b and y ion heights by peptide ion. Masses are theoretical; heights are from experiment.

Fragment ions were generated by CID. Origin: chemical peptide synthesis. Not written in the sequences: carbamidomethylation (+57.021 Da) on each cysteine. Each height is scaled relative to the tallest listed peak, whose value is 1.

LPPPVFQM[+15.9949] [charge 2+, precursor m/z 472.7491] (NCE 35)
779.45 <0.780>[b7] 734.35 <0.120>[y6] 651.39 <0.420>[b6] 637.30 <0.060>[y5] 540.25 <0.040>[y4] 504.32 <0.920>[b5] 441.18 <1.000>[y3] 405.25 <0.050>[b4]
308.20 <0.080>[b3] 294.11 <0.240>[y2] 211.14 <0.100>[b2] 166.05 <0.320>[y1]

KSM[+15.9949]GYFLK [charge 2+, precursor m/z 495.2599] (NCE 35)
861.42 <1.000>[y7] 843.41 <0.570>[b7] 774.39 <0.130>[y6] 730.32 <0.250>[b6] 627.35 <0.130>[y5] 583.25 <0.060>[b5] 570.33 <0.040>[y4] 431.21 <0.040>[y7++]
422.21 <0.020>[b7++] 420.19 <0.030>[b4] 407.27 <0.090>[y3] 387.70 <0.020>[y6++] 365.67 <0.020>[b6++] 363.17 <0.050>[b3] 314.18 <0.010>[y5++] 260.20 <0.090>[y2]
216.13 <0.030>[b2] 147.11 <0.100>[y1]

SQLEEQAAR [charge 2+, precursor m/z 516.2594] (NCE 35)
857.40 <0.070>[b8] 816.42 <1.000>[y7] 786.36 <0.060>[b7] 715.33 <0.050>[b6] 703.34 <0.520>[y6] 587.27 <0.060>[b5] 574.29 <0.280>[y5] 472.74 <0.030>[y8++]
458.22 <0.150>[b4] 445.25 <0.120>[y4] 408.71 <0.040>[y7++] 329.18 <0.190>[b3] 317.19 <0.110>[y3] 246.16 <0.080>[y2] 216.10 <0.450>[b2] 175.12 <0.050>[y1]